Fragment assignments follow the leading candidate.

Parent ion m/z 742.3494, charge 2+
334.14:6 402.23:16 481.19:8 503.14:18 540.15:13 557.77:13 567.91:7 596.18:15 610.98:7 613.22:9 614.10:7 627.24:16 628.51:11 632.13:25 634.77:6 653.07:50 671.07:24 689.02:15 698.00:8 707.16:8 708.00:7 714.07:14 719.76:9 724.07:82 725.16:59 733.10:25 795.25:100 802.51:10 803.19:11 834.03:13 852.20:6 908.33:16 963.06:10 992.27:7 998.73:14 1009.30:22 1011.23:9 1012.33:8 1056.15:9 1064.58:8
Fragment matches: 795.25 = y7 | 733.10 = p-H2O²⁺ | 632.13 = y6 | 671.07 = b6-H2O | 1009.30 = y9 | 503.14 = y5 | 908.33 = y8 | 402.23 = y4 | 689.02 = b6 | 613.22 = y11²⁺ | 992.27 = y9-NH3 | 852.20 = b7
Best hit: EESETIYETGGLR, near certain
Theoretical neutral mass: 1482.6838 Da; Matched intensity: 39%; Cleavages seen: 7 of 12; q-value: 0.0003; Measured neutral mass: 1482.684 Da

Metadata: Protein cleavage by trypsin. How were the spectra acquired? On Orbitrap Fusion Lumos, using CID. Fragment tolerance: 0.5 m/z.